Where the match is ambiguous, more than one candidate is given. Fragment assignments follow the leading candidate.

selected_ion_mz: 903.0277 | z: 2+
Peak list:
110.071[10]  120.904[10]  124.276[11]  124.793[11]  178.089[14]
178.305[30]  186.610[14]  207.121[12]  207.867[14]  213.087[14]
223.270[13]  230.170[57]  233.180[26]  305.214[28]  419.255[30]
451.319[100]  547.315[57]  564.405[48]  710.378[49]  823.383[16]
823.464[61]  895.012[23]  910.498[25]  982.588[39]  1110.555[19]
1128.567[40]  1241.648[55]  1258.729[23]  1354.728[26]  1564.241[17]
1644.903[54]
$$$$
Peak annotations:
ion	m/z
y1 +K(+304.21)	451.319
y2 +I	564.405
y5 +SW(+31.99)L	982.588
y7 +YL	1258.729
b1 +(+304.21)-N	419.255
b2 +Q	547.315
b3 +Y	710.378
b4 +L	823.464
b5 +S	910.498
b6 +W(+31.99)	1128.567
b7 +L	1241.648
b8 +I	1354.728
b6-H2O	1110.555
intact tag	305.214
Candidate: (+304.21)-NQYLSW(+31.99)LIK(+304.21)
Confidence: 90%
Elemental formula: C72[13C]14H135N15[15N]4O22
Theoretical neutral mass: 1804.0380 Da
Error: +1.6 ppm
Explained intensity: 64%
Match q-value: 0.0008
From protein: Arylacetamide deacetylase (Aadac, Q99PG0)
Location: 388-396
Protein's organism: Mus musculus
Observed mass: 1804.041 Da
Order not fixed by the main ion series: none

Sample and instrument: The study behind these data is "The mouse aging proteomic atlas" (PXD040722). The sample was sourced from Mus musculus. Recorded for this sample: strain: C57BL/6J; genotype: wild type; mixed in run: ages 6, 15, 24 and 30 months. The digesting enzyme was trypsin. Measured on Orbitrap Fusion Lumos.